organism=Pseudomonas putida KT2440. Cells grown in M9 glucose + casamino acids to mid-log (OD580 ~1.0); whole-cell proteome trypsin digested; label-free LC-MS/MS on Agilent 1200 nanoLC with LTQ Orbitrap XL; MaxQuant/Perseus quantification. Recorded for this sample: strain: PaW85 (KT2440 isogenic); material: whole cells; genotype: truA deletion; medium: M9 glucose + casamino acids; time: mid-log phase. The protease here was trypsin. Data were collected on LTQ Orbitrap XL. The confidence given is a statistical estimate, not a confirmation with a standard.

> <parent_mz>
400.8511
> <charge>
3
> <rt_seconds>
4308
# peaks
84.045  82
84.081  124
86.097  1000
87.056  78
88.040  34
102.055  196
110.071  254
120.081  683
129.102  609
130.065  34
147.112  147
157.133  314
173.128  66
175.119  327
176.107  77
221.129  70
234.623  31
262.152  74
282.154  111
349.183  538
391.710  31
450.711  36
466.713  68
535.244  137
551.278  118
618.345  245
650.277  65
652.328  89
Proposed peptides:
  NWHLDGESSR, probability 0.99
Molecular formula: C50H73N17O18; Monoisotopic mass: 1199.5319 Da; Precursor neutral mass: 1199.531 Da; Peptide ends: one end was not made by the enzyme; Residues the ladder does not order: N1-W2, H3-L4, G6-E7
Peaks accounted for: 175.12: y1; 262.15: y2; 349.18: y3; 535.24: y5; 650.28: y6; 450.71: y8^2; 551.28: b4; 87.06: a1; 84.05: imm(E-H2O); 86.10: imm(L/I); 88.04: imm(D); 102.06: imm(E); 110.07: imm(H)